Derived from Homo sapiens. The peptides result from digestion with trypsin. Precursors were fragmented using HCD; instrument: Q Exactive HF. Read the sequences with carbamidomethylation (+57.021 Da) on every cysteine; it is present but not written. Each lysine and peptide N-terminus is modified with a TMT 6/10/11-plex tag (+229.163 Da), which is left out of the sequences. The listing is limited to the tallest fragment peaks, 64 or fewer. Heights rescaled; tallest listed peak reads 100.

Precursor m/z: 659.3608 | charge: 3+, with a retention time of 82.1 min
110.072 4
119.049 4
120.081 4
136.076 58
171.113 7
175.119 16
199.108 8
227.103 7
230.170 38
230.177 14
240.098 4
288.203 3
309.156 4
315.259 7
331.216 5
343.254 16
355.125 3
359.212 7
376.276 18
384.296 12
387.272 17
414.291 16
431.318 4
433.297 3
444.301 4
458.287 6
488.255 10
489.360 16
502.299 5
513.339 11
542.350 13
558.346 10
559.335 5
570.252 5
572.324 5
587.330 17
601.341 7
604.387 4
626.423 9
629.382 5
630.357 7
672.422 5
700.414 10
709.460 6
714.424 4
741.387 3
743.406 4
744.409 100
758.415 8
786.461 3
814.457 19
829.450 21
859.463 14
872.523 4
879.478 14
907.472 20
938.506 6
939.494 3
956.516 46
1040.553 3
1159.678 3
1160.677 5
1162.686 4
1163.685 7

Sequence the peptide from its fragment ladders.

Precursor (3+) at m/z 659.3608: neutral mass 1975.061 Da.

The y series goes from the C-terminus, and its starting value is water plus a proton (19.018):
y1 175.119: +156.101 = R
y2 288.203: +113.084 = L/I
y3 387.272: +99.069 = V
y4 502.299: +115.027 = D
y5 630.357: +128.058 = Q
y6 758.415: +128.058 = Q
y7 859.463: +101.048 = T
y8 956.516: +97.053 = P
Between the last y ion and the whole peptide (MH+): 1019.55 = an unassigned stretch

The b series goes from the N-terminus, and its starting value is a proton (1.007):
b1 343.254: +342.247 = L/I with the terminal +229.16
b2 414.291: +71.037 = A
b3 542.350: +128.059 = Q
b4 629.382: +87.032 = S
b5 744.409: +115.027 = D
b6 907.472: +163.063 = Y

Given the precursor mass, the b ion at 907.472 and the y ion at 956.516 break bonds that are 113.09 apart: L/I

Spectrum assigned to IAQSDYIPTQQDVLR (calc. 1975.058 Da). Caveat: nothing in these steps tells L from I.

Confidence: confident, 99%
Peak assignments: 175.119 [y(1)]; 288.203 [y(2)]; 387.272 [y(3)]; 502.299 [y(4)]; 630.357 [y(5)]; 758.415 [y(6)]; 859.463 [y(7)]; 956.516 [y(8)]; 343.254 [b(1)]; 414.291 [b(2)]; 542.350 [b(3)]; 629.382 [b(4)]; 744.409 [b(5)]; 907.472 [b(6)]; 741.387 [y(6)-NH3]; 938.506 [y(8)-H2O]; 939.494 [y(8)-NH3]; 315.259 [a(1)]; 879.478 [a(6)]; 171.113 [internal PT-CO]; 199.108 [internal PT]; 570.252 [internal PTQQD]; 136.076 [immonium Y]; 230.170 [tag ion]